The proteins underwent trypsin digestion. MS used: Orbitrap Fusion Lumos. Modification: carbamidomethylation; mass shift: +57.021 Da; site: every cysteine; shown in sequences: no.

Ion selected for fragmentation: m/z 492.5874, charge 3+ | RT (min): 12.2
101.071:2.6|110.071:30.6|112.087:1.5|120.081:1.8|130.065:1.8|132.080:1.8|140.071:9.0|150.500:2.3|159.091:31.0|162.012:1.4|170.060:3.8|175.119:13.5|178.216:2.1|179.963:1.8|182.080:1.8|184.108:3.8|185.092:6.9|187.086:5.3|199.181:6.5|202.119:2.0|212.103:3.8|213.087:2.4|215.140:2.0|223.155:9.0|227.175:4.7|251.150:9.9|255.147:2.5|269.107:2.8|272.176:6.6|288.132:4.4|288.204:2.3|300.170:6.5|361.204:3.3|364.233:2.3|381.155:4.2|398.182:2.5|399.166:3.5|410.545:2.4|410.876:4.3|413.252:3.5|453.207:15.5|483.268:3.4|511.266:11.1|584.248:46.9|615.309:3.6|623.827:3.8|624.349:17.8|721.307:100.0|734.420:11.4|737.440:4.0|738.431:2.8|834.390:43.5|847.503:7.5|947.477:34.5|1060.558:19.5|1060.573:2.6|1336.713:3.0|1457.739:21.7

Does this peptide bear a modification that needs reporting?
No, none.

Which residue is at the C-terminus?
The residue is arginine (R).

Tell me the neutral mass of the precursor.
Subtract 1.00728 from the m/z and multiply the result by 3: 1474.740 Da.

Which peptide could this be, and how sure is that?
  QTWLLLHMYDR - almost certain, 99%

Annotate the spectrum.
175.12 y1; 453.21 y3; 584.25 y4; 721.31 y5; 834.39 y6; 947.48 y7; 1060.56 y8; 623.83 y9++; 615.31 y9-NH3++; 212.10 b2-H2O; 213.09 b2-NH3; 398.18 b3-H2O; 399.17 b3-NH3; 511.27 b4-H2O; 624.35 b5-H2O; 737.44 b6-H2O; 101.07 a1; 202.12 a2; 199.18 internal-LL-CO; 223.16 internal-LH-CO; 227.18 internal-LL; 251.15 internal-LH; 269.11 internal-HM; 272.18 internal-WL-CO; 288.13 internal-TW; 300.17 internal-WL; 364.23 internal-LLH; 413.25 internal-WLL; 110.07 immonium H; 112.09 immonium R-NH3; 159.09 immonium W

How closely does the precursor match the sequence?
The mass error is +0.9 ppm, as the calculated m/z is 492.5870.